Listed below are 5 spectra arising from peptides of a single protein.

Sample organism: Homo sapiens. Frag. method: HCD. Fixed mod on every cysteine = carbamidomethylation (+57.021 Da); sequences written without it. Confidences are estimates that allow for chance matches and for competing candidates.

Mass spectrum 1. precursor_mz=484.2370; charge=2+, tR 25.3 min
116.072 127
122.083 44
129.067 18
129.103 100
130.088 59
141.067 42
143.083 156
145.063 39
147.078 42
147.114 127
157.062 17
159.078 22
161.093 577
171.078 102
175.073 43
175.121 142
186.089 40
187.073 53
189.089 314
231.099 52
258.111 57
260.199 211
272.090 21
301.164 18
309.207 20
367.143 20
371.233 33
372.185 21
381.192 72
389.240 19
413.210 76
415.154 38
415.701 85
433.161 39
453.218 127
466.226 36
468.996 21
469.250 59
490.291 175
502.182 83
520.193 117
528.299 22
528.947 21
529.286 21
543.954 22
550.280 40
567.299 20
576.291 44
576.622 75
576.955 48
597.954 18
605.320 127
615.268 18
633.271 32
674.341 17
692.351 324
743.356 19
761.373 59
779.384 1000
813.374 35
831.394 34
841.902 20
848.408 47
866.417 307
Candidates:
  TSSSDTEIK | 99%
Explained peaks:
116.072 127 (unknown)
122.083 44 (unknown)
129.067 18 (unknown)
129.103 100 (y_1-H2O)
130.088 59 (y_1-NH3)
141.067 42 (unknown)
143.083 156 (unknown)
145.063 39 (unknown)
147.078 42 (internal SS-CO)
147.114 127 (y_1)
157.062 17 (internal SS-H2O)
159.078 22 (unknown)
161.093 577 (a_2)
171.078 102 (b_2-H2O)
175.073 43 (internal SS)
175.121 142 (unknown)
186.089 40 (unknown)
187.073 53 (unknown)
189.089 314 (b_2)
231.099 52 (internal TE)
258.111 57 (b_3-H2O)
260.199 211 (y_2)
272.090 21 (unknown)
301.164 18 (unknown)
309.207 20 (unknown)
367.143 20 (unknown)
371.233 33 (y_3-H2O)
372.185 21 (unknown)
381.192 72 (y_7-H2O^2)
389.240 19 (y_3)
413.210 76 (unknown)
415.154 38 (unknown)
415.701 85 (unknown)
433.161 39 (internal SDTE)
453.218 127 (unknown)
466.226 36 (unknown)
468.996 21 (unknown)
469.250 59 (unknown)
490.291 175 (y_4)
502.182 83 (unknown)
520.193 117 (unknown)
528.299 22 (unknown)
528.947 21 (unknown)
529.286 21 (unknown)
543.954 22 (unknown)
550.280 40 (unknown)
567.299 20 (unknown)
576.291 44 (unknown)
576.622 75 (unknown)
576.955 48 (unknown)
597.954 18 (unknown)
605.320 127 (y_5)
615.268 18 (unknown)
633.271 32 (unknown)
674.341 17 (y_6-H2O)
692.351 324 (y_6)
743.356 19 (unknown)
761.373 59 (y_7-H2O)
779.384 1000 (y_7)
813.374 35 (unknown)
831.394 34 (unknown)
841.902 20 (unknown)
848.408 47 (y_8-H2O)
866.417 307 (y_8)

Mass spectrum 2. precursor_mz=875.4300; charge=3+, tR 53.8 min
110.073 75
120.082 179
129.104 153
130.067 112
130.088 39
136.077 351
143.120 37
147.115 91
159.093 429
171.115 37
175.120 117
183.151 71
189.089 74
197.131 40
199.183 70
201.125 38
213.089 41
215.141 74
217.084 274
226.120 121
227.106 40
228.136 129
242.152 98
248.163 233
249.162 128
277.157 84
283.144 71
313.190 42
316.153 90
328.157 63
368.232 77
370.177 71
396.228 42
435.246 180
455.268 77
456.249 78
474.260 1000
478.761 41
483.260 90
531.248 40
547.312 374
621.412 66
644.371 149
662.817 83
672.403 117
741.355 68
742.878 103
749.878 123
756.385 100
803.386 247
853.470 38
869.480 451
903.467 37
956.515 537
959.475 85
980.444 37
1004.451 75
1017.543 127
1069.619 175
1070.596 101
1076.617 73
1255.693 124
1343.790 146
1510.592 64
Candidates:
  SEVQSSWAETTYWISPQGIPETK | 99%
Explained peaks:
110.073 75 (unknown)
120.082 179 (unknown)
129.104 153 (y_1-H2O)
130.067 112 (unknown)
130.088 39 (y_1-NH3)
136.077 351 (immonium Y)
143.120 37 (internal GI-CO)
147.115 91 (y_1)
159.093 429 (immonium W)
171.115 37 (internal GI)
175.120 117 (unknown)
183.151 71 (unknown)
189.089 74 (a_2)
197.131 40 (unknown)
199.183 70 (unknown)
201.125 38 (internal IS)
213.089 41 (unknown)
215.141 74 (unknown)
217.084 274 (b_2)
226.120 121 (internal PQ)
227.106 40 (internal PE)
228.136 129 (internal VQ)
242.152 98 (unknown)
248.163 233 (y_2)
249.162 128 (unknown)
277.157 84 (unknown)
283.144 71 (internal PQG)
313.190 42 (unknown)
316.153 90 (b_3)
328.157 63 (internal PET)
368.232 77 (unknown)
370.177 71 (internal SPQG)
396.228 42 (internal PQGI)
435.246 180 (y_8^2)
455.268 77 (unknown)
456.249 78 (y_4-H2O)
474.260 1000 (y_4)
478.761 41 (y_9^2)
483.260 90 (unknown)
531.248 40 (b_5)
547.312 374 (unknown)
621.412 66 (unknown)
644.371 149 (y_6)
662.817 83 (unknown)
672.403 117 (unknown)
741.355 68 (unknown)
742.878 103 (unknown)
749.878 123 (unknown)
756.385 100 (unknown)
803.386 247 (unknown)
853.470 38 (unknown)
869.480 451 (y_8)
903.467 37 (unknown)
956.515 537 (y_9)
959.475 85 (unknown)
980.444 37 (unknown)
1004.451 75 (b_9)
1017.543 127 (unknown)
1069.619 175 (unknown)
1070.596 101 (unknown)
1076.617 73 (unknown)
1255.693 124 (y_11)
1343.790 146 (unknown)
1510.592 64 (unknown)

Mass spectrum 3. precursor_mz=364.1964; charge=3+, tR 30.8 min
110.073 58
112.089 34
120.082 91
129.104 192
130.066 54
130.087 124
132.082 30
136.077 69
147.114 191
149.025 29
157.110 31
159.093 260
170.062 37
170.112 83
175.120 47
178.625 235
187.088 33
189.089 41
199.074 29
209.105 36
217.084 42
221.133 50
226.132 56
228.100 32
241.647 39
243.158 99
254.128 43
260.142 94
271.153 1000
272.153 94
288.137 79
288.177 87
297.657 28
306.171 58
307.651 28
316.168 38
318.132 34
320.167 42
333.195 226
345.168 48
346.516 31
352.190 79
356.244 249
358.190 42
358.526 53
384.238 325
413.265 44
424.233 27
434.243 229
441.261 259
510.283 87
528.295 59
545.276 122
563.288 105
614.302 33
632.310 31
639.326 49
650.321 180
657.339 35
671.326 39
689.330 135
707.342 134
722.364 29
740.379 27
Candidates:
  RNIGSETWK | 99%
Explained peaks:
110.073 58 (unknown)
112.089 34 (immonium R-NH3)
120.082 91 (unknown)
129.104 192 (y_1-H2O)
130.066 54 (unknown)
130.087 124 (y_1-NH3)
132.082 30 (unknown)
136.077 69 (unknown)
147.114 191 (y_1)
149.025 29 (unknown)
157.110 31 (unknown)
159.093 260 (immonium W)
170.062 37 (unknown)
170.112 83 (unknown)
175.120 47 (unknown)
178.625 235 (unknown)
187.088 33 (unknown)
189.089 41 (internal SE-CO)
199.074 29 (internal SE-H2O)
209.105 36 (unknown)
217.084 42 (internal SE)
221.133 50 (b_4^2)
226.132 56 (unknown)
228.100 32 (unknown)
241.647 39 (unknown)
243.158 99 (a_2)
254.128 43 (b_2-NH3)
260.142 94 (internal TW-CO)
271.153 1000 (b_2)
272.153 94 (unknown)
288.137 79 (internal TW)
288.177 87 (unknown)
297.657 28 (unknown)
306.171 58 (unknown)
307.651 28 (unknown)
316.168 38 (y_2-NH3)
318.132 34 (internal SET)
320.167 42 (b_6-H2O^2)
333.195 226 (y_2)
345.168 48 (y_6-H2O^2)
346.516 31 (unknown)
352.190 79 (unknown)
356.244 249 (a_3)
358.190 42 (precursor-H2O^3)
358.526 53 (precursor-H2O^3 M+1)
384.238 325 (b_3)
413.265 44 (a_4)
424.233 27 (b_4-NH3)
434.243 229 (y_3)
441.261 259 (b_4)
510.283 87 (b_5-H2O)
528.295 59 (b_5)
545.276 122 (y_4-H2O)
563.288 105 (y_4)
614.302 33 (unknown)
632.310 31 (y_5-H2O)
639.326 49 (b_6-H2O)
650.321 180 (y_5)
657.339 35 (b_6)
671.326 39 (unknown)
689.330 135 (y_6-H2O)
707.342 134 (y_6)
722.364 29 (unknown)
740.379 27 (b_7-H2O)

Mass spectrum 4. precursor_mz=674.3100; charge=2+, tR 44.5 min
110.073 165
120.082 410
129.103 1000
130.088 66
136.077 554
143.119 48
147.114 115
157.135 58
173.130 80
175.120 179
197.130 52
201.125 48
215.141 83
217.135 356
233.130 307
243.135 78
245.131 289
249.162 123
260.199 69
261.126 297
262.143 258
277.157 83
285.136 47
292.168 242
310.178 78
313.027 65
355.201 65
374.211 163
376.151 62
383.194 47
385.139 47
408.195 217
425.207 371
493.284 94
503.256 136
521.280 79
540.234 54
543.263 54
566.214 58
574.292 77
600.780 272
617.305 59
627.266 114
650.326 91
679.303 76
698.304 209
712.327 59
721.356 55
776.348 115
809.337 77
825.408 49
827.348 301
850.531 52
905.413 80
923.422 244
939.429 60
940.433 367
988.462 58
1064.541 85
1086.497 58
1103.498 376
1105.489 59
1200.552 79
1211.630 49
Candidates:
  FPYLEASDYKD | 90%
Explained peaks:
110.073 165 (unknown)
120.082 410 (immonium F)
129.103 1000 (unknown)
130.088 66 (unknown)
136.077 554 (immonium Y)
143.119 48 (unknown)
147.114 115 (unknown)
157.135 58 (unknown)
173.130 80 (unknown)
175.120 179 (unknown)
197.130 52 (unknown)
201.125 48 (unknown)
215.141 83 (internal LE-CO)
217.135 356 (a_2)
233.130 307 (internal PY-CO)
243.135 78 (internal LE)
245.131 289 (b_2)
249.162 123 (internal YL-CO)
260.199 69 (unknown)
261.126 297 (internal PY)
262.143 258 (y_2)
277.157 83 (internal YL)
285.136 47 (unknown)
292.168 242 (internal YK)
310.178 78 (unknown)
313.027 65 (unknown)
355.201 65 (unknown)
374.211 163 (internal PYL)
376.151 62 (unknown)
383.194 47 (unknown)
385.139 47 (unknown)
408.195 217 (b_3)
425.207 371 (y_3)
493.284 94 (a_4)
503.256 136 (internal PYLE)
521.280 79 (b_4)
540.234 54 (y_4)
543.263 54 (unknown)
566.214 58 (unknown)
574.292 77 (internal PYLEA)
600.780 272 (y_10^2)
617.305 59 (unknown)
627.266 114 (y_5)
650.326 91 (b_5)
679.303 76 (unknown)
698.304 209 (y_6)
712.327 59 (unknown)
721.356 55 (b_6)
776.348 115 (unknown)
809.337 77 (y_7-H2O)
825.408 49 (unknown)
827.348 301 (y_7)
850.531 52 (unknown)
905.413 80 (b_8-H2O)
923.422 244 (b_8)
939.429 60 (unknown)
940.433 367 (y_8)
988.462 58 (unknown)
1064.541 85 (unknown)
1086.497 58 (unknown)
1103.498 376 (y_9)
1105.489 59 (unknown)
1200.552 79 (y_10)
1211.630 49 (unknown)

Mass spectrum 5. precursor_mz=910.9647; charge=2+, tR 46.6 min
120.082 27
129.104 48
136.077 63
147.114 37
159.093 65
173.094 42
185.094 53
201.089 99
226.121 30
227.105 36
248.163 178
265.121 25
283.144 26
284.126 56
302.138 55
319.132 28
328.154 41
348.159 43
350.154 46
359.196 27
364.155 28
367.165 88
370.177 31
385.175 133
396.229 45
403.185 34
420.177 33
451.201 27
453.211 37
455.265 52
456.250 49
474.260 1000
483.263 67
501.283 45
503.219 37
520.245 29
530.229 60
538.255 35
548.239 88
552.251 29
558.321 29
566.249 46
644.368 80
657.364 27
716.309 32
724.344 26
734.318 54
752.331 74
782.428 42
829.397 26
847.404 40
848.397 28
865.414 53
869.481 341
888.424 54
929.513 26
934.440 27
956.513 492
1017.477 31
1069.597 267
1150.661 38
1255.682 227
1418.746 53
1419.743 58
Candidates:
  AETTYWISPQGIPETK | 99%
Explained peaks:
120.082 27 (unknown)
129.104 48 (y_1-H2O)
136.077 63 (immonium Y)
147.114 37 (y_1)
159.093 65 (immonium W)
173.094 42 (a_2)
185.094 53 (internal SP)
201.089 99 (b_2)
226.121 30 (internal PQ)
227.105 36 (internal PE)
248.163 178 (y_2)
265.121 25 (internal TY)
283.144 26 (internal PQG)
284.126 56 (b_3-H2O)
302.138 55 (b_3)
319.132 28 (unknown)
328.154 41 (internal PET)
348.159 43 (unknown)
350.154 46 (internal YW)
359.196 27 (y_3-H2O)
364.155 28 (unknown)
367.165 88 (unknown)
370.177 31 (internal SPQG)
385.175 133 (b_4-H2O)
396.229 45 (internal PQGI)
403.185 34 (b_4)
420.177 33 (unknown)
451.201 27 (internal TYW)
453.211 37 (unknown)
455.265 52 (unknown)
456.250 49 (y_4-H2O)
474.260 1000 (y_4)
483.263 67 (unknown)
501.283 45 (unknown)
503.219 37 (unknown)
520.245 29 (unknown)
530.229 60 (unknown)
538.255 35 (a_5)
548.239 88 (b_5-H2O)
552.251 29 (internal TTYW)
558.321 29 (unknown)
566.249 46 (b_5)
644.368 80 (y_6)
657.364 27 (unknown)
716.309 32 (unknown)
724.344 26 (unknown)
734.318 54 (b_6-H2O)
752.331 74 (b_6)
782.428 42 (unknown)
829.397 26 (unknown)
847.404 40 (b_7-H2O)
848.397 28 (unknown)
865.414 53 (b_7)
869.481 341 (y_8)
888.424 54 (unknown)
929.513 26 (unknown)
934.440 27 (b_8-H2O)
956.513 492 (y_9)
1017.477 31 (unknown)
1069.597 267 (y_10)
1150.661 38 (unknown)
1255.682 227 (y_11)
1418.746 53 (y_12)
1419.743 58 (y_12 M+1)

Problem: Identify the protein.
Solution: Interleukin-13 receptor subunit alpha-2 (IL13RA2, Q14627).

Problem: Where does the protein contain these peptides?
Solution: TSSSDTEIK (23-31), RNIGSETWK (74-82), SEVQSSWAETTYWISPQGIPETK (117-139), AETTYWISPQGIPETK (124-139), FPYLEASDYKD (199-209).

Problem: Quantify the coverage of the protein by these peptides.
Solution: In residues: 52 of 380, or 14%.